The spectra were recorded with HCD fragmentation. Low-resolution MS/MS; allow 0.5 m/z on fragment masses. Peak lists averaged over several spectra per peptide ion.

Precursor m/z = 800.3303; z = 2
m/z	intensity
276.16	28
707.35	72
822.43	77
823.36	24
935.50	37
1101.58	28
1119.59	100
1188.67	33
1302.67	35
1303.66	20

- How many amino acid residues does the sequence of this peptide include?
  Its length is 15 residues.

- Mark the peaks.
  1119.59 y11, 822.43 y8, 707.35 y7, 935.50 y9, 1302.67 y13-H3PO4, 1188.67 y12-H3PO4, 1101.58 y11-H2O, 276.16 y2, 823.36 y8 13C, 1303.66 y13-H3PO4 13C

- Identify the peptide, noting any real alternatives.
    AQNS(ph)PSLDSDSAAEK (confident)

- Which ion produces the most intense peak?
  m/z 1119.59 is assigned as y11, that is, the last 11 residues (PSLDSDSAAEK), charge 1+.

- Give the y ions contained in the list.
  y2, y7, y8, y9 and y11.